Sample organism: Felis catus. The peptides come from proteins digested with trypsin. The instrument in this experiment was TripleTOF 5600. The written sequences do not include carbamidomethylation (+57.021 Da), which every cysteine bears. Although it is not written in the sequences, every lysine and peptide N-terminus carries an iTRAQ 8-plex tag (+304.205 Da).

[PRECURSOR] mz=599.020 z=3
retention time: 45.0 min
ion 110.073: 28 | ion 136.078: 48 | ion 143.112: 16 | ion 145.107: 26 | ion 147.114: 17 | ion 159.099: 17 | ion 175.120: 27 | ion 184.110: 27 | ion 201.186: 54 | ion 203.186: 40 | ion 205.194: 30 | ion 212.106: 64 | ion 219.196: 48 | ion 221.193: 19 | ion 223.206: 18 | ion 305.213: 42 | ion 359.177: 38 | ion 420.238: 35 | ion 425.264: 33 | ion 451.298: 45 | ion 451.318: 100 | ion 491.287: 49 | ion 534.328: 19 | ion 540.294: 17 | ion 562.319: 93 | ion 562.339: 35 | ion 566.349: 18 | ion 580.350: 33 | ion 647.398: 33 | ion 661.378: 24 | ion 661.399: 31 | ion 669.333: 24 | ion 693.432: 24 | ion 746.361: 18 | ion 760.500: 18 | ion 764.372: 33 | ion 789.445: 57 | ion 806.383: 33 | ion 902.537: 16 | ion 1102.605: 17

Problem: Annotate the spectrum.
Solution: [(451.318, "y1"), (562.319, "b2"), (789.445, "b4"), (491.287, "b1"), (562.339, "y2-18"), (580.350, "y2"), (661.399, "b3"), (693.432, "y3"), (534.328, "a2"), (1102.605, "b7"), (902.537, "b5")]

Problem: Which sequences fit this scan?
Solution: WAVQLAELEK
Probability: 0.99